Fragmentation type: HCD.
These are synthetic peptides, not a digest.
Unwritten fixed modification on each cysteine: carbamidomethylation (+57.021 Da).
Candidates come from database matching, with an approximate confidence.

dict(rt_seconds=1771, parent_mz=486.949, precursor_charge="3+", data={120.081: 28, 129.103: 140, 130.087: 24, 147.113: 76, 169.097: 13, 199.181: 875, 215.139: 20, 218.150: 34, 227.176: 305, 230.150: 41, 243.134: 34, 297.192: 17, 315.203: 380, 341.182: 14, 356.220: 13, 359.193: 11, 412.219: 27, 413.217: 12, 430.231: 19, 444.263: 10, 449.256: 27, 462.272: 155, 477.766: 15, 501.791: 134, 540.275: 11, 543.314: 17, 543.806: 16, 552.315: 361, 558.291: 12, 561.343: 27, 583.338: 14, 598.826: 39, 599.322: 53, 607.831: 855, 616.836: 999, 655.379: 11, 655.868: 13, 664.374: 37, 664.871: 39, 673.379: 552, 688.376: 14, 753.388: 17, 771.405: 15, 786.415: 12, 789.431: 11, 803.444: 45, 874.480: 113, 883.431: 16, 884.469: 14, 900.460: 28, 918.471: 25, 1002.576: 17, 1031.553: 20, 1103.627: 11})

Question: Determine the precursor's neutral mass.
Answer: 1457.825 Da, i.e. (m/z − 1.00728) × 3.

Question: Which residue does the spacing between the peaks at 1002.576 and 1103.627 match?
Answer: Gap 101.051: threonine (T), residue mass 101.048.

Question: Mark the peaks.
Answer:
- 120.081: immonium F
- 129.103: y1-18
- 130.087: y1-17
- 147.113: y1
- 169.097: int. PA
- 199.181: a2
- 215.139: int. LE-28
- 218.150: y2
- 227.176: b2
- 230.150: int. TK
- 243.134: int. LE
- 297.192: y3-18
- 315.203: y3
- 341.182: int. ETK-18
- 356.220: b3
- 359.193: int. ETK
- 413.217: int. AQNV
- 430.231: int. ETKA
- 444.263: y4-18
- 449.256: y12^3+
- 462.272: y4
- 501.791: y9^2+
- 543.314: y10-18^2+
- 543.806: y10-17^2+
- 552.315: y10^2+
- 561.343: y5
- 607.831: y11-18^2+
- 616.836: y11^2+
- 664.374: y12-18^2+
- 664.871: y12-17^2+
- 673.379: y12^2+
- 786.415: y7-17
- 803.444: y7
- 874.480: y8
- 1002.576: y9
- 1103.627: y10

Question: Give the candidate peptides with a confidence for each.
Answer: LLETKAQNVFPAK
Conf.: 0.99